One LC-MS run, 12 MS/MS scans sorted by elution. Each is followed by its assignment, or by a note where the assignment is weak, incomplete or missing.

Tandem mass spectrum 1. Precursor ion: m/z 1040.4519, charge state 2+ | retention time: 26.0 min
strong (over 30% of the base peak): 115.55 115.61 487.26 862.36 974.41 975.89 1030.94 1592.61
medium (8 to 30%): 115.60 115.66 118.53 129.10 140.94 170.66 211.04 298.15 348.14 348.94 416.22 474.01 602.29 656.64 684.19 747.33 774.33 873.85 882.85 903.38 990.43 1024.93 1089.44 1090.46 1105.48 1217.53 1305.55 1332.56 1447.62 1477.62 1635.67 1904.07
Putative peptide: KWESTDDKDAEGDDAPSGR with an M+1 precursor
Probability: 0.99
Share of listed intensity explained: 70%
Cleavages seen: 13 of 18
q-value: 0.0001
Protein: Small ribosomal subunit protein uS5c (AXG93_4346s1010, A0A176WU79)
Protein's organism: Marchantia polymorpha
Ions assigned: 416.22 [y4+], 487.26 [y5+], 602.29 [y6+], 774.33 [y8+], 903.38 [y9+], 974.41 [y10+], 1089.44 [y11+], 1217.53 [y12+], 1332.56 [y13+], 1447.62 [y14+], 1635.67 [y16+], 882.85 [y17++], 975.89 [y18++], 747.33 [b6+], 862.36 [b7+], 1105.48 [b9+], 1305.55 [b11+], 1477.62 [b13+], 1592.61 [b14+], 873.85 [y17-H2O++], 298.15 [b2-NH3+], 1030.94 [parent-H2O++]

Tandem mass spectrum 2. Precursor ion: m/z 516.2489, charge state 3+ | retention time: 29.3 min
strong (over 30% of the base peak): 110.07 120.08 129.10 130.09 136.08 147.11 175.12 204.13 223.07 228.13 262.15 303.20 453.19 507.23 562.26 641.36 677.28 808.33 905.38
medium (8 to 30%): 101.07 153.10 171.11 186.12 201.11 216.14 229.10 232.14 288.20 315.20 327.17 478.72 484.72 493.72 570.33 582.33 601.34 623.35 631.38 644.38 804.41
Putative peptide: SKVPSAAPMDGQDSR with an M+1 precursor
Probability: 0.99
Share of listed intensity explained: 41%
Cleavages seen: 9 of 14
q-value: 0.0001
Ions assigned: 175.12 [y1+], 262.15 [y2+], 562.26 [y5+], 677.28 [y6+], 808.33 [y7+], 905.38 [y8+], 453.19 [y8++], 216.14 [b2+], 315.20 [b3+], 570.33 [b6+], 641.36 [b7+], 623.35 [b7-H2O+], 327.17 [int(PSAA)], 101.07 [Q immonium]

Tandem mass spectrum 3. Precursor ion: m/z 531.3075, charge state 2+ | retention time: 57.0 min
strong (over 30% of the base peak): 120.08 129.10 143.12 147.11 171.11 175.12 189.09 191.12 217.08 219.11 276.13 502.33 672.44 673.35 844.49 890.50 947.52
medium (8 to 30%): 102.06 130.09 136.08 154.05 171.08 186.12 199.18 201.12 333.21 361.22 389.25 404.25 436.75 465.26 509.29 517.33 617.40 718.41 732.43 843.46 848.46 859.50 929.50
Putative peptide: LGGTDVIASVK with an M+2 precursor
Probability: 0.90
Share of listed intensity explained: 19%
Cleavages seen: 5 of 10
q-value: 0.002
Ions assigned: 147.11 [y1+], 333.21 [y3+], 404.25 [y4+], 517.33 [y5+], 171.11 [b2+], 129.10 [y1-H2O+], 130.09 [y1-NH3+], 143.12 [a2+]

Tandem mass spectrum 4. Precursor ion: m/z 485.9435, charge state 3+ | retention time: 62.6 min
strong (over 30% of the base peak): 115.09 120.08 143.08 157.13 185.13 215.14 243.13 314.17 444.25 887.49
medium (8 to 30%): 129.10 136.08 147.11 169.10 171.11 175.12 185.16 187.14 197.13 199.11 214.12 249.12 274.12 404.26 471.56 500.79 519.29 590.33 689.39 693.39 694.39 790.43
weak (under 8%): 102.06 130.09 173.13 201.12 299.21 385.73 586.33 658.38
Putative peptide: AAAIEIPTVADTKR
Probability: 0.99
Share of listed intensity explained: 75%
Cleavages seen: 10 of 13
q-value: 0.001
Ions assigned: 175.12 [y1+], 404.26 [y3+], 519.29 [y4+], 590.33 [y5+], 689.39 [y6+], 790.43 [y7+], 887.49 [y8+], 444.25 [y8++], 500.79 [y9++], 143.08 [b2+], 214.12 [b3+], 115.09 [a2+], 157.13 [int(AI-CO)], 171.11 [int(VA)], 173.13 [int(TV-CO)], 185.13 [int(AI)], 199.11 [int(PT)], 201.12 [int(TV)], 215.14 [int(IE-CO)], 243.13 [int(IE)], 314.17 [int(AIE)], 102.06 [E immonium]

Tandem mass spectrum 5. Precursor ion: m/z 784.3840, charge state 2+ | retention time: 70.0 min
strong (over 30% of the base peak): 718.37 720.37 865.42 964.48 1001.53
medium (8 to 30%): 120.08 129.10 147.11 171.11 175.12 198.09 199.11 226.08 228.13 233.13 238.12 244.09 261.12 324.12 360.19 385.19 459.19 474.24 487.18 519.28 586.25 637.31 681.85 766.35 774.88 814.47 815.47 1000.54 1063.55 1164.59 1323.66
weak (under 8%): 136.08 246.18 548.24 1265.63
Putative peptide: QDPYVVVEYANNR with an M+1 precursor
Probability: 0.99
Share of listed intensity explained: 37%
Cleavages seen: 8 of 12
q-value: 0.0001
Ions assigned: 175.12 [y1+], 474.24 [y4+], 637.31 [y5+], 766.35 [y6+], 865.42 [y7+], 964.48 [y8+], 1063.55 [y9+], 1323.66 [y11+], 244.09 [b2+], 226.08 [b2-H2O+], 324.12 [b3-NH3+], 487.18 [b4-NH3+], 586.25 [b5-NH3+], 774.88 [parent-H2O++], 360.19 [int(PYV)], 136.08 [Y immonium]

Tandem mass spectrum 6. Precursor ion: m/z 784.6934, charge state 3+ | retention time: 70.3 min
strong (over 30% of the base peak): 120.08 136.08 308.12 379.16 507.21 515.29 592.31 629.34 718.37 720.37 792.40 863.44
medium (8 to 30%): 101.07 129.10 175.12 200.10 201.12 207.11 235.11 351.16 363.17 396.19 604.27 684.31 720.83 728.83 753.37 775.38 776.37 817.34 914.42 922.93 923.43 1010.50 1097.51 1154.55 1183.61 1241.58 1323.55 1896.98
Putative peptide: SGYAQPGGYTQSGSFAYNPGVSR with an M+1 precursor
Probability: 0.99
Share of listed intensity explained: 66%
Cleavages seen: 12 of 22
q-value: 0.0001
Ions assigned: 175.12 [y1+], 515.29 [y5+], 629.34 [y6+], 792.40 [y7+], 863.44 [y8+], 1010.50 [y9+], 1154.55 [y11+], 1241.58 [y12+], 922.93 [y18++], 308.12 [b3+], 379.16 [b4+], 507.21 [b5+], 604.27 [b6+], 775.38 [y7-NH3+], 914.42 [y18-NH3++], 1323.55 [b14-H2O+], 351.16 [a4+], 200.10 [int(AQ)], 207.11 [int(YA-CO)], 235.11 [int(YA)], 363.17 [int(YAQ)], 101.07 [Q immonium], 120.08 [F immonium], 136.08 [Y immonium], 923.43 [y18++ 13C]

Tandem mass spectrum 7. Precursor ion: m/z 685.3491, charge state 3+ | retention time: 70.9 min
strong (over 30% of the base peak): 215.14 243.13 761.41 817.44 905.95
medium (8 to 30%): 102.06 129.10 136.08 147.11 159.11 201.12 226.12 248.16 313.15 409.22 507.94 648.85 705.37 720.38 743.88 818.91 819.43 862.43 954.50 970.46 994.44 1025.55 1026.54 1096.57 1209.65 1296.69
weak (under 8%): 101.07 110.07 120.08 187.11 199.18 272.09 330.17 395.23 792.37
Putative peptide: IESSDPQSIAAHPPVEFTK with an M+1 precursor
Probability: 0.99
Share of listed intensity explained: 86%
Cleavages seen: 15 of 18
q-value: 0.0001
Ions assigned: 147.11 [y1+], 248.16 [y2+], 395.23 [y3+], 720.38 [y6+], 817.44 [y7+], 409.22 [y7++], 954.50 [y8+], 1025.55 [y9+], 1096.57 [y10+], 1209.65 [y11+], 1296.69 [y12+], 648.85 [y12++], 761.41 [y14++], 818.91 [y15++], 862.43 [y16++], 905.95 [y17++], 970.46 [y18++], 243.13 [b2+], 330.17 [b3+], 129.10 [y1-H2O+], 215.14 [a2+], 201.12 [int(SI)], 226.12 [int(PQ)], 313.15 [int(PQS)], 101.07 [Q immonium], 102.06 [E immonium], 110.07 [H immonium], 120.08 [F immonium]

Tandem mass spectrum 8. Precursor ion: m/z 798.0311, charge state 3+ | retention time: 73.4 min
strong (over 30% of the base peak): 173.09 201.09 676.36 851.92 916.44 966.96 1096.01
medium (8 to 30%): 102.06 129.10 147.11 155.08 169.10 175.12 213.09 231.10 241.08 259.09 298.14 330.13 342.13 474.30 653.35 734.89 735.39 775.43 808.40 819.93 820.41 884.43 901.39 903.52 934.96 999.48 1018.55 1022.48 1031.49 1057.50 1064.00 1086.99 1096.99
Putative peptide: AEEETESM(ox)YSSIDKVSDVISR with an M+1 precursor
Probability: 0.99
Share of listed intensity explained: 79%
Cleavages seen: 14 of 20
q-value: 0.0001
Protein: Sigma 54 modulation/S30EA ribosomal protein C-terminal domain-containing protein (AXG93_1513s1140, A0A176W9G9)
Protein's organism: Marchantia polymorpha
Ions assigned: 175.12 [y1+], 474.30 [y4+], 676.36 [y6+], 775.43 [y7+], 903.52 [y8+], 1018.55 [y9+], 653.35 [y12++], 734.89 [y13++], 808.40 [y14++], 851.92 [y15++], 916.44 [y16++], 966.96 [y17++], 1031.49 [y18++], 1096.01 [y19++], 201.09 [b2+], 330.13 [b3+], 934.96 [y17-CH4SO++], 1022.48 [y18-H2O++], 1064.00 [y19-CH4SO++], 1086.99 [y19-H2O++], 173.09 [a2+], 213.09 [int(ET-H2O)], 231.10 [int(ET)], 241.08 [int(EE-H2O)], 259.09 [int(EE)], 102.06 [E immonium], 735.39 [y13++ 13C]

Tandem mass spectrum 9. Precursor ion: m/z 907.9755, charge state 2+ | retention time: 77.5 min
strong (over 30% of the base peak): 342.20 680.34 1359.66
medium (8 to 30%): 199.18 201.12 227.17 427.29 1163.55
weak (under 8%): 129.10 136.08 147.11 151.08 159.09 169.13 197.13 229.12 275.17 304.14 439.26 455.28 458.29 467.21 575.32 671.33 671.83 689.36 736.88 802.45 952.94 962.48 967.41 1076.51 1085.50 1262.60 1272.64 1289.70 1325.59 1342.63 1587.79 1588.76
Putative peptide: LIDIPVSNC(cam)INSNVQK with an M+1 precursor
Probability: 0.99
Share of listed intensity explained: 90%
Cleavages seen: 12 of 15
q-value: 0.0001
Ions assigned: 147.11 [y1+], 275.17 [y2+], 575.32 [y5+], 689.36 [y6+], 802.45 [y7+], 962.48 [y8+], 1076.51 [y9+], 1163.55 [y10+], 1262.60 [y11+], 1359.66 [y12+], 680.34 [y12++], 736.88 [y13++], 1587.79 [y14+], 227.17 [b2+], 342.20 [b3+], 455.28 [b4+], 129.10 [y1-H2O+], 1342.63 [y12-NH3+], 671.33 [y12-H2O++], 671.83 [y12-NH3++], 199.18 [a2+], 427.29 [a4+], 169.13 [int(PV-CO)], 197.13 [int(PV)], 201.12 [int(ID-CO)], 229.12 [int(ID)], 439.26 [int(IDIP)]

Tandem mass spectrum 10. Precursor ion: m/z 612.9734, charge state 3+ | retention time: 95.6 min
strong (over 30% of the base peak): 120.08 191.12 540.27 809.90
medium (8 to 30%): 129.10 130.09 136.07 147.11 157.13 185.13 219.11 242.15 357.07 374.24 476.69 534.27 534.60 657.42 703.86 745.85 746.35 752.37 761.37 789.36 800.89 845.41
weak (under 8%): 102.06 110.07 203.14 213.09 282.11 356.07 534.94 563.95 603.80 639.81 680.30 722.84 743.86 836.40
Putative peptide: FAPDSIGPEVEGLIGGLK with a calcium ion in place of two protons (+37.947 Da) (unlocalised)
Probability: 0.40
Ions assigned: 147.11 [y1+], 374.24 [y4+], 657.42 [y7+], 603.80 [y12++], 703.86 [y14++], 761.37 [y15++], 809.90 [y16++], 540.27 [y16+++], 845.41 [y17++], 563.95 [y17+++], 219.11 [b2+], 129.10 [y1-H2O+], 130.09 [y1-NH3+], 752.37 [y15-H2O++], 800.89 [y16-H2O++], 836.40 [y17-H2O++], 191.12 [a2+], 213.09 [int(PD)], 102.06 [E immonium], 120.08 [F immonium]

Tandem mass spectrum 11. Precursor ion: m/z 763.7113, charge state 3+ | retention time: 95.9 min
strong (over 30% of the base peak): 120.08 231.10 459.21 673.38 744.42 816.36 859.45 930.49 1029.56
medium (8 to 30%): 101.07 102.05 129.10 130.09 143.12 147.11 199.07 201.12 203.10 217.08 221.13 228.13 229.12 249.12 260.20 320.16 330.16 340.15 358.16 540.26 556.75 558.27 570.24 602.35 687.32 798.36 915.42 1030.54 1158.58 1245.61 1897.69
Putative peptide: TEVEVEEVQSEVADAANDLLK with an M+1 precursor
Probability: 0.99
Share of listed intensity explained: 78%
Cleavages seen: 14 of 20
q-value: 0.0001
Protein: Cyanobacterial aminoacyl-tRNA synthetase CAAD domain-containing protein (AXG93_2752s2230, A0A176VWF0)
Protein's organism: Marchantia polymorpha
Ions assigned: 147.11 [y1+], 260.20 [y2+], 602.35 [y5+], 673.38 [y6+], 744.42 [y7+], 859.45 [y8+], 930.49 [y9+], 1029.56 [y10+], 231.10 [b2+], 330.16 [b3+], 459.21 [b4+], 558.27 [b5+], 687.32 [b6+], 816.36 [b7+], 129.10 [y1-H2O+], 130.09 [y1-NH3+], 540.26 [b5-H2O+], 203.10 [a2+], 199.07 [int(SE-H2O)], 201.12 [int(EV-CO)], 217.08 [int(SE)], 228.13 [int(VQ)], 229.12 [int(EV)], 340.15 [int(EVE-H2O)], 358.16 [int(EVE)], 101.07 [Q immonium], 102.05 [E immonium]

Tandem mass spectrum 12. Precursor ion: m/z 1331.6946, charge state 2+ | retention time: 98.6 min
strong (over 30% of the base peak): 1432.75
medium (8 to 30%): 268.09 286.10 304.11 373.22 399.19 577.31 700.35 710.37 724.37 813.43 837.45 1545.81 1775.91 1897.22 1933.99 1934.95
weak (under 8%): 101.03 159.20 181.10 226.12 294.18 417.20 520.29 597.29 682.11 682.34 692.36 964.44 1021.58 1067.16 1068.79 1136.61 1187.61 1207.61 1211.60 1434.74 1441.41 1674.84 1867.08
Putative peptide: DTSIPTISATELPQADAILFGFPTR with an M+1 precursor
Probability: 0.99
Share of listed intensity explained: 65%
Cleavages seen: 12 of 24
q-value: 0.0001
Protein: NAD(P)H dehydrogenase (quinone) (AXG93_1913s1930, A0A176WKF2)
Protein's organism: Marchantia polymorpha
Ions assigned: 373.22 [y3+], 520.29 [y4+], 577.31 [y5+], 724.37 [y6+], 837.45 [y7+], 1021.58 [y9+], 1136.61 [y10+], 1432.75 [y13+], 1775.91 [y16+], 1933.99 [y18+], 304.11 [b3+], 417.20 [b4+], 286.10 [b3-H2O+], 399.19 [b4-H2O+], 597.29 [b6-H2O+], 710.37 [b7-H2O+], 1211.60 [b12-H2O+], 226.12 [int(PQ)]

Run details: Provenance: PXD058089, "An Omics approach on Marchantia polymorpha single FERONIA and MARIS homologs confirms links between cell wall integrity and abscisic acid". Sampled organism(s): Marchantia polymorpha. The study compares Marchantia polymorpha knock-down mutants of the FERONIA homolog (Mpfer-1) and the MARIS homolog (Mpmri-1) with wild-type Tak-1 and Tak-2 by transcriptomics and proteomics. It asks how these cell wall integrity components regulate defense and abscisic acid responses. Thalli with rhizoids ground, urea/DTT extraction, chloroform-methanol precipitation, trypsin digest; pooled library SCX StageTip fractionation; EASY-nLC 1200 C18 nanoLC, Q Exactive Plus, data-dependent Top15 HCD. Recorded for this sample: run type: fraction series; material: thallus with rhizoids; pooled conditions: Tak-1, Tak-2, Mpfer-1, Mpmri-1; extract: strong cation exchange fractionation; fraction: SCX fraction 6. The digestion used trypsin. MS/MS on Q Exactive Plus, fragmentation by HCD.